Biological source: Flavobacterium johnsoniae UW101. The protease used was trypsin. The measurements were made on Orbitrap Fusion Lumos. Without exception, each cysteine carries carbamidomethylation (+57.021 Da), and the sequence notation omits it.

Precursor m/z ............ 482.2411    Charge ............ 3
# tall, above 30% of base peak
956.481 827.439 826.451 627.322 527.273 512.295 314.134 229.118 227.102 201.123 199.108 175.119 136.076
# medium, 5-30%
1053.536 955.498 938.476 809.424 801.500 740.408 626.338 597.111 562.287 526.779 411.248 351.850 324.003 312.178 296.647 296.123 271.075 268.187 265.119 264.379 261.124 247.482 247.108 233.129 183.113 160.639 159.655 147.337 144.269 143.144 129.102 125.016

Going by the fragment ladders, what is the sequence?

A neutral mass of 1443.701 Da follows from the precursor at m/z 482.2411 with charge 3+.

y series, read from the C-terminus, starting from water plus a proton (19.018):
y1 175.119: +156.101 = R
y2 312.178: +137.059 = H
y3 411.248: +99.070 = V
y4 512.295: +101.047 = T
y5 627.322: +115.027 = a mass that would fit D
y6 740.408: +113.086 = L/I
y7 827.439: +87.031 = S
y8 956.481: +129.042 = E
y9 1053.536: +97.055 = P
From the last y ion to the whole peptide (MH+): 391.17 = a gap that this step does not resolve

These singly charged ions give only part of the sequence: [391.17]PESL[115.027]TVHR. Each L may be isoleucine.

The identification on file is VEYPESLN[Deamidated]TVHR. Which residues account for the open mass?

Gap 391.17 -> VEY (391.174)
Gap 115.027 -> N[Deamidated] (115.027)
Calculated mass 1443.699 Da; observed 1443.701 Da.

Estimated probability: 0.98
What each peak is: 175.12 = y(1), 312.18 = y(2), 411.25 = y(3), 512.30 = y(4), 627.32 = y(5), 740.41 = y(6), 827.44 = y(7), 956.48 = y(8), 1053.54 = y(9), 527.27 = y(9)^2, 351.85 = y(9)^3, 229.12 = b(2), 809.42 = y(7)-H2O, 938.48 = y(8)-H2O, 201.12 = a(2), 199.11 = int PE-CO, 227.10 = int PE, 233.13 = int YP-CO, 261.12 = int YP, 296.12 = int PES-H2O, 314.13 = int PES, 136.08 = imm(Y)